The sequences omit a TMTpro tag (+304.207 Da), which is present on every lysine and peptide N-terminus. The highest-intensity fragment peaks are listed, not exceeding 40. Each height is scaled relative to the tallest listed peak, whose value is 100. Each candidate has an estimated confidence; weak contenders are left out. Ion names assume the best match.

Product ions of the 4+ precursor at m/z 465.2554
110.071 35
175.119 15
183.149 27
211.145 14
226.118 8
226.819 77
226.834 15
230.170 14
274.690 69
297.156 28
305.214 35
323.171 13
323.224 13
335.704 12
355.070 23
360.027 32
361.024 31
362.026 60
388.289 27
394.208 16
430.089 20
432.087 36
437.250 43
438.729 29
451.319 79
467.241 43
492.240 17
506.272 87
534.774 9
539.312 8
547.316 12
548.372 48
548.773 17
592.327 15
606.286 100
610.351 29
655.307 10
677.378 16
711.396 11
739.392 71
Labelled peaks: 451.319 [y1], 548.372 [y2], 274.690 [y2++], 539.312 [b2], 610.351 [b3], 739.392 [b4], 438.729 [b5++], 467.241 [b6++], 548.773 [b7++], 606.286 [b8++], 711.396 [a4], 110.071 [imm. H], 305.214 [cleaved tag]
Candidate: YAAEHGYDVPK, confident
Modified residues: only the fixed ones
Formula: C73[13C]14H130N16[15N]4O24
Intensity explained: 45%
Cleavages seen: 9 of 10
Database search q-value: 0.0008
Protein: Pyruvate dehydrogenase E1 component (ace, Q6MQR6)
Residues: 160-170
Observed mass: 1856.992 Da
Order taken from the database: Y1-A2

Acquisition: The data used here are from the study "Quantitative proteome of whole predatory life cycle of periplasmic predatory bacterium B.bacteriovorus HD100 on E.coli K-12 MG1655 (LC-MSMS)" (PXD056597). Organism: Bdellovibrio bacteriovorus HD100. Recorded for this sample: strain: HD100 and K-12 MG1655; material: cell pellet; genotype: wild type; medium: Ca/HEPES buffer. Proteolytic enzyme: trypsin. Instrument of acquisition: Orbitrap Fusion Lumos.